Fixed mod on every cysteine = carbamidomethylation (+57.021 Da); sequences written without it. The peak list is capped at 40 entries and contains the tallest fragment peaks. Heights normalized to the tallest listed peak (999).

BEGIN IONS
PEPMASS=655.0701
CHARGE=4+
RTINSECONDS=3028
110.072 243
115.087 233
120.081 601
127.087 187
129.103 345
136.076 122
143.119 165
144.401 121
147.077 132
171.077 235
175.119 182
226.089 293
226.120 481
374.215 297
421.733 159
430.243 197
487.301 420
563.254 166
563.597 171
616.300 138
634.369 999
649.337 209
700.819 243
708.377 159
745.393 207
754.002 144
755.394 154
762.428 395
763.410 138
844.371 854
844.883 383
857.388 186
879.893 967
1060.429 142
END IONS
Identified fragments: y1+ at 175.119, y3+ at 374.215, y4+ at 487.301, y5+ at 634.369, y6+ at 762.428, y7++ at 430.243, b12++ at 700.819, b15++ at 844.371, b15+++ at 563.254, b16++ at 879.893, y7-NH3++ at 421.733, a2+ at 147.077, internal PQ at 226.120, immonium H at 110.072, immonium F at 120.081, immonium Y at 136.076
Match: SSGEEMKHTYHLTADAPQFIQAR
Confidence in the match: fairly confident, 90%
PTMs: none; Molecular formula: C113H173N33O37S; Monoisotopic mass: 2616.2391 Da; Precursor mass error: +4.7 ppm; Explained intensity: 64%; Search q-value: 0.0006; Protein match: Nebulin isoform X1 (NEB, A0ABM5F1Q5); Position in protein: 1259-1281

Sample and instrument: Organisms in this study: Anolis carolinensis and Pogona vitticeps. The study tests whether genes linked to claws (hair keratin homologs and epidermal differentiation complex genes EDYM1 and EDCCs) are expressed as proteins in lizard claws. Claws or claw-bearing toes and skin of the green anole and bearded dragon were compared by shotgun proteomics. Conditions of this sample: material: back skin. Protease for the digest: trypsin. Note that the data were acquired on Orbitrap Exploris 480 with HCD fragmentation.